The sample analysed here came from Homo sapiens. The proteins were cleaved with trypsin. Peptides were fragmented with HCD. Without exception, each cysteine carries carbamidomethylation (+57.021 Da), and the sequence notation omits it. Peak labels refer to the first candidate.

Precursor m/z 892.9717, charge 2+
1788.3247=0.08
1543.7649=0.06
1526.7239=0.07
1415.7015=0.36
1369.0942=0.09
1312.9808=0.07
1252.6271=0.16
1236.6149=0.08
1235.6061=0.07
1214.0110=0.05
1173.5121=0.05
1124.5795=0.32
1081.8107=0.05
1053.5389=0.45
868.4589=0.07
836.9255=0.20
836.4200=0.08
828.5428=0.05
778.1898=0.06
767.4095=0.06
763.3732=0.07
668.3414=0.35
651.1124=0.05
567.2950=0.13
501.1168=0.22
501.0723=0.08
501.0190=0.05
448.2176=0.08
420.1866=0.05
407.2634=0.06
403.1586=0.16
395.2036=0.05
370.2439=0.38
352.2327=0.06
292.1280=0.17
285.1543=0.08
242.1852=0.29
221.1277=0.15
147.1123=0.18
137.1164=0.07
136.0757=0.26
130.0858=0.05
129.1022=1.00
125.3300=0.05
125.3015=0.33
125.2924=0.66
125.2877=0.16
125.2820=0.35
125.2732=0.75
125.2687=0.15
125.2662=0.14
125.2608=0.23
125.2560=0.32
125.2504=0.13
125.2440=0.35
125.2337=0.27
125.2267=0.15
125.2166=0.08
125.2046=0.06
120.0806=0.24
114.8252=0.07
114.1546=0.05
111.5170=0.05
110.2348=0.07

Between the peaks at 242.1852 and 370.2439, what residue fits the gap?
A residue mass of 128.0586, that of glutamine (Q), matches the observed gap of 128.0587.

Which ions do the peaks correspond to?
147.1123 [y(1) +K]; 407.2634 [y(3) +FL]; 567.2950 [y(4) +C]; 668.3414 [y(5) +T]; 767.4095 [y(6) +V]; 868.4589 [y(7) +T]; 1053.5389 [y(9) +GQ]; 1124.5795 [y(10) +A]; 1252.6271 [y(11) +Q]; 1415.7015 [y(12) +Y]; 1543.7649 [y(13) +Q]; 836.4200 [y(14)^2+ +K]; 242.1852 [b(2) +IK]; 370.2439 [b(3) +Q]; 763.3732 [b(13)^2+]; 129.1022 [y(1)-H2O]; 130.0858 [y(1)-NH3]; 1235.6061 [y(11)-NH3]; 1526.7239 [y(13)-NH3]; 352.2327 [b(3)-H2O]; 420.1866 [int(QYQ)]; 120.0806 [imm F]; 136.0757 [imm Y]; 1236.6149 [y(11)-NH3 iso1]

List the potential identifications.
IKQYQAGQTVTCFLK
Confidence in the match: firm, 99%

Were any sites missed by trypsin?
1, namely after K2.

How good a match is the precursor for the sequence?
Theory gives m/z 892.9718; the error is then -0.1 ppm.

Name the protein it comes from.
Protein RRP5 homolog (PDCD11, Q14690), residues 1143 to 1157.